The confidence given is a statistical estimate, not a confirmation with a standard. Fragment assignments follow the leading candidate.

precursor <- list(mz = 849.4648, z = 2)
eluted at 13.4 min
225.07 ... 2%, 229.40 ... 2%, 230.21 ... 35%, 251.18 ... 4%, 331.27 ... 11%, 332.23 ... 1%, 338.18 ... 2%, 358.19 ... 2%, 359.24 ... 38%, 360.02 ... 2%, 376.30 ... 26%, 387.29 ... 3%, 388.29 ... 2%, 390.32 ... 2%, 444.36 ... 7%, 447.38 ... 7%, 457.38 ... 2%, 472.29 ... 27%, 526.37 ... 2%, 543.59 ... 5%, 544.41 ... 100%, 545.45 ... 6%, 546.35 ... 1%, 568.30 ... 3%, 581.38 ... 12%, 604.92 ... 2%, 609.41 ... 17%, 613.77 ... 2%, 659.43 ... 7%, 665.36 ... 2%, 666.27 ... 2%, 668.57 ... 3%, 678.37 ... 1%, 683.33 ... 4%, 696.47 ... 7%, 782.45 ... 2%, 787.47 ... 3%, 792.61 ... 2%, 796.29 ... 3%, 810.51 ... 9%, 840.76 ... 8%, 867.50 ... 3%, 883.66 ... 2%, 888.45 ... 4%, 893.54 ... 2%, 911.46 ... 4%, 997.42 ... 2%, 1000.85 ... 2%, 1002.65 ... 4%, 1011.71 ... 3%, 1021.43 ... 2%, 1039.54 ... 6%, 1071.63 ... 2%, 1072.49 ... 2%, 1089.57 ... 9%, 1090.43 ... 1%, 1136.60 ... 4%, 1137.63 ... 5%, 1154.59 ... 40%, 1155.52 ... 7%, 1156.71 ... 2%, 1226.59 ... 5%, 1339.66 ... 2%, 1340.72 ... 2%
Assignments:
331.27: a1
359.24: b1
376.30: y1
444.36: a2
447.38: y2
472.29: b2
544.41: y3
581.38: a3
609.41: b3
659.43: y4
678.37: b4-H2O
696.47: b4
787.47: y5
810.51: b5
840.76: parent-H2O(2+)
888.45: y6
893.54: b6-H2O
911.46: b6
1002.65: y7
1039.54: b7
1071.63: y8-H2O
1089.57: y8
1090.43: y8 isotope
1136.60: b8-H2O
1137.63: b8-NH3
1154.59: b8
1155.52: b8 isotope
1226.59: y9
Matches:
- [TMT6plex]-ELHSNTQDPAK[TMT6plex] (almost certain, 99%)
PTMs: a TMT 6/10/11-plex tag on the N-terminus and a TMT 6/10/11-plex tag on K11 | Chemical formula: C67[13C]8H122N18[15N]2O24 | Matched intensity: 76% | Backbone bonds with an ion: 10 of 10 | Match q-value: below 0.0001 | Protein: Sucrase-isomaltase, intestinal (Mgam, A0A571BF69) | Position in protein: 3163-3173 | Residues the ladder does not order: none

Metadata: Sample origin: Mus musculus. Cleavage enzyme: trypsin. Instrument used: Orbitrap Eclipse. Fragment masses are of low resolution, good to about 0.5 m/z.